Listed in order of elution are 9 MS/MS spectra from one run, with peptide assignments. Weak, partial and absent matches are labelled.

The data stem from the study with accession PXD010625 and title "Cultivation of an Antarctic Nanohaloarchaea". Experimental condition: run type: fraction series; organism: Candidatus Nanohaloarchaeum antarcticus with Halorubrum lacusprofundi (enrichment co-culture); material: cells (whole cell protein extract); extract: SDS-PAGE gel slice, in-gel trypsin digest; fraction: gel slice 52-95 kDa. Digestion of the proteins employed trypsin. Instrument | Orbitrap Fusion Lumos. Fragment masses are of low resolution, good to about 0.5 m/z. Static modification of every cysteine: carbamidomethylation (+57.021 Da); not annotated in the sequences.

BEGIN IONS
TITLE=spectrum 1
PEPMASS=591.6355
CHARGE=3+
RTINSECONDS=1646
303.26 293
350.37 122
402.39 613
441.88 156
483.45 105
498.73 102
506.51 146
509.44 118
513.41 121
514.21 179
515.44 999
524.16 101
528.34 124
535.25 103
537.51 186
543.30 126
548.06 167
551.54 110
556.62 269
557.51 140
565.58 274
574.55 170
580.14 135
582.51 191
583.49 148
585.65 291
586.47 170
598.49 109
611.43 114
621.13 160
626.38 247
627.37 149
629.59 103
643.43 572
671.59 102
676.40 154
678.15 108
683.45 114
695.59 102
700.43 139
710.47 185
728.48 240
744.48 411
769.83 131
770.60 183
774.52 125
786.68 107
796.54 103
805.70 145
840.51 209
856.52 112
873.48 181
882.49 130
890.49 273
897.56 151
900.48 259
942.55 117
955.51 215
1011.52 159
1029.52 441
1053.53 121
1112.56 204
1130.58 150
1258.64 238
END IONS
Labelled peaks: none
Best match: none found

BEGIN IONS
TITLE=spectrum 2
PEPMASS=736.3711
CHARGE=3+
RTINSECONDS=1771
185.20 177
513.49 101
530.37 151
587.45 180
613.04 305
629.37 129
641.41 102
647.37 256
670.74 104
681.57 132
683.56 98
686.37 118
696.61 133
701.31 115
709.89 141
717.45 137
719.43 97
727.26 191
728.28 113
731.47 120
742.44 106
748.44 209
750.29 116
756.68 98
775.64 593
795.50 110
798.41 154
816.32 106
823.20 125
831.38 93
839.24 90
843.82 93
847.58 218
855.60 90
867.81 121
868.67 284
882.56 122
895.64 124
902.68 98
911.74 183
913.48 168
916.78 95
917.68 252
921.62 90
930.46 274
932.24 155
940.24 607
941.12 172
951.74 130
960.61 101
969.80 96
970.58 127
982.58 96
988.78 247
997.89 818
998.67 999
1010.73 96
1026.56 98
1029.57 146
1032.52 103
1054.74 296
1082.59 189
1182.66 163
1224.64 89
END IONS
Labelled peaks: none
Best match: no peptide assigned

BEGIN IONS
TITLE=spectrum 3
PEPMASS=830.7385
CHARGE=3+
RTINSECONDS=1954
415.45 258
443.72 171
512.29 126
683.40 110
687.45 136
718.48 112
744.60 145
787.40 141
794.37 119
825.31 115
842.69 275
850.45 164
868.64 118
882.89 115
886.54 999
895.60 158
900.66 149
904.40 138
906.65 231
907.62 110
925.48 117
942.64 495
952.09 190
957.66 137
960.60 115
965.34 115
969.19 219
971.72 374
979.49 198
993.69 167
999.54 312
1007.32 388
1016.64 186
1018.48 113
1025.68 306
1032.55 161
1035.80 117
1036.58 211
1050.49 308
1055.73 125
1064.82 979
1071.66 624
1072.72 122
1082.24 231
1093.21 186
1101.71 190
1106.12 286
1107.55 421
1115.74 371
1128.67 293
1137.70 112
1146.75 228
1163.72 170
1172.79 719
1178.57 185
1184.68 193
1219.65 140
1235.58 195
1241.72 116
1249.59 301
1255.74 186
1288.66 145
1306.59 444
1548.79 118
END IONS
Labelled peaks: none
Best match: none found

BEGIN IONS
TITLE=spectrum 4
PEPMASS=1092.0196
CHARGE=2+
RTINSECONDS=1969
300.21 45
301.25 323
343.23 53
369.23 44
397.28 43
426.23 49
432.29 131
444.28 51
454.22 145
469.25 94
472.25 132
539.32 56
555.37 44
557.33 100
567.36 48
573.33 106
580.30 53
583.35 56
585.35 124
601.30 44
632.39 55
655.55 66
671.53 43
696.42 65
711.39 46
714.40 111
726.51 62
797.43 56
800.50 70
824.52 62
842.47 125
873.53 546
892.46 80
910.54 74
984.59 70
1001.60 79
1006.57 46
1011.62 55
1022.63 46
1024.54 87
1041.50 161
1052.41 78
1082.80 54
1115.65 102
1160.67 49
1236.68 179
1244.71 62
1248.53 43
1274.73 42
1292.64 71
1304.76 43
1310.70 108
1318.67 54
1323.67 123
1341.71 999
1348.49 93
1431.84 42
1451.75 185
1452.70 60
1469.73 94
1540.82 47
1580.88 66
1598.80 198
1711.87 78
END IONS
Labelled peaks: 301.25 y3 +PGK | 432.29 y4 +M | 632.39 y6 +SI | 873.53 y9 +PGS | 1001.60 y10 +Q | 1115.65 y11 +N | 1244.71 y12 +E | 1341.71 y13 +P | 671.53 y13^2+ | 1469.73 y14 +Q | 1598.80 y15 +E | 1711.87 y16 +I | 343.23 b4 | 472.25 b5 +E | 585.35 b6 +I | 714.40 b7 +E | 842.47 b8 +Q | 1310.70 b12 | 984.59 y10-17 | 1323.67 y13-18 | 1451.75 y14-18 | 1580.88 y15-18 | 454.22 b5-18 | 567.36 b6-18 | 696.42 b7-18 | 824.52 b8-18 | 1292.64 b12-18 | 444.28 a5 | 557.33 a6
Best match: N[Deamidated]GLGEIEQPENQPGSSIMPGK (likely, 65%); else N[Deamidated]GLGELEQPENQPGSSIMPGK (unlikely, 30%)
Mass alone cannot separate the I and L versions.

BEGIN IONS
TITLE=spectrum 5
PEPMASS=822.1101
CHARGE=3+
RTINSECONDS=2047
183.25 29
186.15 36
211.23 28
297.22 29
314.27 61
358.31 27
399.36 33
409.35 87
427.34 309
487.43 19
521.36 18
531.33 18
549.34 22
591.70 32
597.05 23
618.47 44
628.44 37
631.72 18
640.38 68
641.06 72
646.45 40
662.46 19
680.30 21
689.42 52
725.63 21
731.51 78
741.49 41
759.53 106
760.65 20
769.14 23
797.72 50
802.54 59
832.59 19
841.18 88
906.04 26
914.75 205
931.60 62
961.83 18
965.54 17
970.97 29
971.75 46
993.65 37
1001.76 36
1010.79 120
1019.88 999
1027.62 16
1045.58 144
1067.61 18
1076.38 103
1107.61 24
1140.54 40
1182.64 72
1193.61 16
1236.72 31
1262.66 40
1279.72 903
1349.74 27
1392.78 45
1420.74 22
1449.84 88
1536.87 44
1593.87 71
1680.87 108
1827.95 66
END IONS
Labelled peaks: none
Best match: none found

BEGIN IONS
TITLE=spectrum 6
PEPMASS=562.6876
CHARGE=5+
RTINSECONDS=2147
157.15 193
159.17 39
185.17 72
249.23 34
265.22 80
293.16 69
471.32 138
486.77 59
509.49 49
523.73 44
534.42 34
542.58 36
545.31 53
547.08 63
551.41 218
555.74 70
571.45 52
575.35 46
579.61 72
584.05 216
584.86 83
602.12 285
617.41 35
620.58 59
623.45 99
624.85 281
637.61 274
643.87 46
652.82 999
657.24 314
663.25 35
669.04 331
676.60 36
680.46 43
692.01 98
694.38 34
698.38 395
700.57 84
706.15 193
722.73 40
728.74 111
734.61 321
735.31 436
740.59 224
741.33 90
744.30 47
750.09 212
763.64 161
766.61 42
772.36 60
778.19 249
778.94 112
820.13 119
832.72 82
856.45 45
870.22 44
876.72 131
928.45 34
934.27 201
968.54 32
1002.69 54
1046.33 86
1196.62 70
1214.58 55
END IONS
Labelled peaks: 486.77 y8^2+ | 551.41 y9^2+ +E | 602.12 y10^2+ +T | 637.61 y11^2+ +A | 706.15 y12^2+ +H | 763.64 y13^2+ +D | 820.13 y14^2+ +L | 547.08 y14^3+ | 876.72 y15^2+ +L | 934.27 y16^2+ +D | 1002.69 y17^2+ +H | 669.04 y17^3+ | 1046.33 y18^2+ +S | 740.59 y19^3+ +Q | 778.19 y20^3+ +I | 832.72 y21^3+ +Y | 185.17 b2 +AI | 968.54 b17^2+ | 856.45 y7-17 | 734.61 y19-18^3+ | 157.15 a2 or y1-18 | 159.17 imm W
Best match: AIEYIQSHDLLDHATEVGAWIRDR as its M+1 isotope (confident, 99%)
Modifications: none; Formula: C124H190N36O39; Backbone bonds with an ion: 16 of 23

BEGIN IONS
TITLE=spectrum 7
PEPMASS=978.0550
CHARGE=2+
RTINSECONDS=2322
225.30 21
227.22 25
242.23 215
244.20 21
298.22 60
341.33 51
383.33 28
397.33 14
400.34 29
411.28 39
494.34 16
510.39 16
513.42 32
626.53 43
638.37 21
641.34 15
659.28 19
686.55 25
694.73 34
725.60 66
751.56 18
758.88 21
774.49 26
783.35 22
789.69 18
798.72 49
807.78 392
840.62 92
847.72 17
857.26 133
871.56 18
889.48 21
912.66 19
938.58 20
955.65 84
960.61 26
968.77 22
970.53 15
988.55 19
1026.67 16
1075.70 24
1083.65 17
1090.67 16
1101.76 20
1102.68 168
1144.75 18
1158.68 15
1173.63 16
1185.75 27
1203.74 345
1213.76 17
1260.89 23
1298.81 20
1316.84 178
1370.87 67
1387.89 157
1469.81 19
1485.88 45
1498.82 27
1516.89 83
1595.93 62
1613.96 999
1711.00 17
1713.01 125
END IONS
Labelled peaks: 244.20 y2 +PK | 400.34 y3 +R | 513.42 y4 +L | 626.53 y5 +L | 725.60 y6 +V | 840.62 y7 +D | 955.65 y8 +D | 1102.68 y9 +F | 1203.74 y10 +T | 1316.84 y11 +L | 1387.89 y12 +A | 694.73 y12^2+ | 1516.89 y13 +E | 1613.96 y14 +P | 807.78 y14^2+ | 1713.01 y15 +V | 857.26 y15^2+ | 242.23 b2 +LQ | 341.33 b3 +V | 638.37 b6 +PEA | 1711.00 b15 | 227.22 y2-17 | 383.33 y3-17 | 1185.75 y10-18 | 1298.81 y11-18 | 1370.87 y12-17 | 1498.82 y13-18 | 1595.93 y14-18 | 225.30 b2-17 | 968.77 prec-18^2+
Best match: LQVPEALTFDDVLLRPK as its M+1 isotope (confident, 99%)
Modifications: none; Formula: C90H148N22O26; Backbone bonds with an ion: 14 of 16

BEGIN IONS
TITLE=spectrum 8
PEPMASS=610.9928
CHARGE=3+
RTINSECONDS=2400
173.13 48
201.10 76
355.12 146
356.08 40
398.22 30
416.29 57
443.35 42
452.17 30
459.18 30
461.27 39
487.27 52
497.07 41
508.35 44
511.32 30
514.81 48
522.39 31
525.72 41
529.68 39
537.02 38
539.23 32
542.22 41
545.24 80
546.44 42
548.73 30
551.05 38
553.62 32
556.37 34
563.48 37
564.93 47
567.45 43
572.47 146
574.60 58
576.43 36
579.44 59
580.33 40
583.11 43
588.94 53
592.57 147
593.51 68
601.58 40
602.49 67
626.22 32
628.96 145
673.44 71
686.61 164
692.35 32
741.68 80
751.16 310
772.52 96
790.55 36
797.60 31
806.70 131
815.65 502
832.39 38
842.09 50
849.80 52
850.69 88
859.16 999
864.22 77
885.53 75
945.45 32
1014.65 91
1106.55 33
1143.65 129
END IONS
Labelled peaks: 416.29 y3 +IQR | 545.24 y4 +E | 673.44 y5 +K | 772.52 y6 +V | 885.53 y7 +I | 443.35 y7^2+ | 1014.65 y8 +E | 1143.65 y9 +E | 572.47 y9^2+ | 628.96 y10^2+ +I | 686.61 y11^2+ +D | 751.16 y12^2+ +E | 815.65 y13^2+ +E | 859.16 y14^2+ +S | 201.10 b2 +LS | 459.18 b4 +EE | 945.45 b8 | 579.44 b10^2+ +IV | 806.70 y13-18^2+ | 850.69 y14-17^2+ | 173.13 a2
Best match: LSEEDIEEIVKEIQR as its M+1 isotope (probable, 90%)
Modifications: none; Formula: C78H132N20O30; Backbone bonds with an ion: 12 of 14

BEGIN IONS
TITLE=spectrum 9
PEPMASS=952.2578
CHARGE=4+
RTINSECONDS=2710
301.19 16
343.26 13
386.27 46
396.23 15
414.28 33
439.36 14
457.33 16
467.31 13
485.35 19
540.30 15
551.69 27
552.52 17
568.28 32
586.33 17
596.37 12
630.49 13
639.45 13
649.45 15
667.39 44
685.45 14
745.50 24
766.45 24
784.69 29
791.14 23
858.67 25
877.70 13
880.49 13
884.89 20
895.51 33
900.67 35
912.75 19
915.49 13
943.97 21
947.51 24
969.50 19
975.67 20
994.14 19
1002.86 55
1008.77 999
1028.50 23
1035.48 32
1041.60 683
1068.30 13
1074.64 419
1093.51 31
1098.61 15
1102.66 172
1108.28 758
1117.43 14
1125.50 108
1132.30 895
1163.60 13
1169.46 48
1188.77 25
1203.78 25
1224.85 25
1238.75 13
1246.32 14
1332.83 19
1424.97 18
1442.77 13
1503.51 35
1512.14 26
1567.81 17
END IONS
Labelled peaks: 1041.60 y11 | 1512.14 y30^2+ | 568.28 y6-18 | 667.39 y7-18
Best match: IVEYFETGSIEELEALRSELPADIGALTAVEGVGPK as its M+3 isotope (possible, 55%); else KLGQETVFVSGTDMHGTPIAVQAIEAGVGPLDLGLER (unlikely, 30%); else AGDGLATVVPNETVMREELAATPEVIGEAVQTILRR (unlikely, 5%)
The evidence is split between these peptides.